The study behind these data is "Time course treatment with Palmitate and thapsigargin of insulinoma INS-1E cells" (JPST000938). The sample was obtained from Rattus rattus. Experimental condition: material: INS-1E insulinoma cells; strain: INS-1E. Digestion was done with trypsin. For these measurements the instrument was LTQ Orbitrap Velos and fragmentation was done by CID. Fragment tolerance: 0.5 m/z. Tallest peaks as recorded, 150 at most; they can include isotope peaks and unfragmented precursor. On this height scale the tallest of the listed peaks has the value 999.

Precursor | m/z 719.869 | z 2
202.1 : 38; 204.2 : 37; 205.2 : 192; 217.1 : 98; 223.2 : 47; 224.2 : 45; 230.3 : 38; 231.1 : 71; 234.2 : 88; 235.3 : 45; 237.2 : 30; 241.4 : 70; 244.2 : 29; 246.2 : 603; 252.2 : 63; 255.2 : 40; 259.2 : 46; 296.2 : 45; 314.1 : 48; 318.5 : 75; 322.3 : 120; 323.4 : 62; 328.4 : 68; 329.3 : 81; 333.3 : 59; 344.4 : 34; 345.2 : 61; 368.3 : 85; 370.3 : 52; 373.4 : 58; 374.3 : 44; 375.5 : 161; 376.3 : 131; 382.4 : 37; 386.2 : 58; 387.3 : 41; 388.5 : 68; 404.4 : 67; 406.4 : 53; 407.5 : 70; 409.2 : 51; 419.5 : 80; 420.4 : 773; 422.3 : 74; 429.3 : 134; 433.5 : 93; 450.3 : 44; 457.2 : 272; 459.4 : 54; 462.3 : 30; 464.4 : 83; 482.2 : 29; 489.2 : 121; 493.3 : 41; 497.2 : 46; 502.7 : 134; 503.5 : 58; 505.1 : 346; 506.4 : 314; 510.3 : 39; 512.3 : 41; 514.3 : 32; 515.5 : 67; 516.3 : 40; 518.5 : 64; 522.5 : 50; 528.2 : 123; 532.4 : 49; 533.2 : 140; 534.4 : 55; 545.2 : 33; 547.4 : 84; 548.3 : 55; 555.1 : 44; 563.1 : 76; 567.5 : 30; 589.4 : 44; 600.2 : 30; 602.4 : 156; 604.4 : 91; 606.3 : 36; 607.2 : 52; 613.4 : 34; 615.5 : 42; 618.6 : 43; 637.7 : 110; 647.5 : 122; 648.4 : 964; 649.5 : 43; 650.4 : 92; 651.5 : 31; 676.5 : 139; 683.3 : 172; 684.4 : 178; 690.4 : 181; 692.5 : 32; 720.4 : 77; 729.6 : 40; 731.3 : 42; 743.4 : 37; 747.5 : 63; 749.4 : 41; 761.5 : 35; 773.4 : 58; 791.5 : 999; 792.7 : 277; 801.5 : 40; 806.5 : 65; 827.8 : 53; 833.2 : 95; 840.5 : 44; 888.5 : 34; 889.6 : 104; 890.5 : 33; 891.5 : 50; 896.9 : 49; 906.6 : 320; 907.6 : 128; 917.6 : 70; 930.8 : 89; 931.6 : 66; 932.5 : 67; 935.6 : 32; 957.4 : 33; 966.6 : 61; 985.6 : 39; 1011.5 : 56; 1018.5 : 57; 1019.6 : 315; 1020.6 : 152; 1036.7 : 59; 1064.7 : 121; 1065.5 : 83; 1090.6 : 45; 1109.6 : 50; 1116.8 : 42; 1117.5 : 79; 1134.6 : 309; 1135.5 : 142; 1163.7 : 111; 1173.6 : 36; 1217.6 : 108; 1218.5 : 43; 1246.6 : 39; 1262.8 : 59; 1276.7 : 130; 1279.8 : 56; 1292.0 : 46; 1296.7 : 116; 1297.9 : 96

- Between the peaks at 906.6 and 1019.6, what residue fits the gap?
  Taking the difference yields 113.0, in agreement with leucine or isoleucine (L/I), residue mass 113.1.

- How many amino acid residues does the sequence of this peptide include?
  Residue count: 10.

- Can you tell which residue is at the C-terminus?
  Arginine, symbol R.

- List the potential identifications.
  {"(itraq8)-DLDTGEEVTR": "99%"}

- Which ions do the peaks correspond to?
  375.5	y3
690.4	y6
791.5	y7
906.6	y8
1019.6	y9
420.4	b1
533.2	b2
648.4	b3
749.4	b4
806.5	b5
935.6	b6
1064.7	b7
1163.7	b8
615.5	y5-H2O
888.5	y8-H2O
515.5	b2-H2O
917.6	b6-H2O
1246.6	b9-H2O
534.4	b2 13C
649.5	b3 13C
907.6	y8 13C
1020.6	y9 13C
1065.5	b7 13C

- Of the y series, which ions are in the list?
  y3, y6, y7, y8 and y9.

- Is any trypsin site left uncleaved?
  No missed sites.